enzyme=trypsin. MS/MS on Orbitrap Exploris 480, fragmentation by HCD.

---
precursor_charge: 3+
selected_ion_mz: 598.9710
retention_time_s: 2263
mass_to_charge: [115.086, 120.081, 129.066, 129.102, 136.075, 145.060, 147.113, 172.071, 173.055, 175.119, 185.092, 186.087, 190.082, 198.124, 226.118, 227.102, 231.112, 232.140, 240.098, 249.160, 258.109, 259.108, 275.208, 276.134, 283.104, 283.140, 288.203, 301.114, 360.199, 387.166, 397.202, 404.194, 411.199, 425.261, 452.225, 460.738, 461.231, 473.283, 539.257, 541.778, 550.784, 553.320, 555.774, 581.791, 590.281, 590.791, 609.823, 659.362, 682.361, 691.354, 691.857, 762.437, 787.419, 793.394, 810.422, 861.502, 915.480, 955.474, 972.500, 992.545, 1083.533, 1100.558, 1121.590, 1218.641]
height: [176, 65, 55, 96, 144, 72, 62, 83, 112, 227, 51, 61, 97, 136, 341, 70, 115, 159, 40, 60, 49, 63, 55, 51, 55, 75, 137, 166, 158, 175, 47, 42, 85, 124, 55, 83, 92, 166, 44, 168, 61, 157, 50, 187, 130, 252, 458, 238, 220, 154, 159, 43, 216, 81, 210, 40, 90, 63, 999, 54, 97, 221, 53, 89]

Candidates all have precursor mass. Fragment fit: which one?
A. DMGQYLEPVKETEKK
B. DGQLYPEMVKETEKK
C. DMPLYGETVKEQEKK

Pick B, DGQLYPEMVKETEKK. Number of matched b and y ions: 4 for A, 11 for B and 2 for C.

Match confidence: 99%
Peak identities: {"y1-H2O": 129.102, "Y immonium": 136.075, "a2": 145.060, "y1": 147.113, "b2": 173.055, "y2": 275.208, "b3-H2O": 283.104, "b3": 301.114, "y10++": 609.823, "y11++": 691.354, "y11++ isotope": 691.857, "y6": 762.437, "y7": 861.502, "y8": 992.545, "y9": 1121.590, "y10": 1218.641}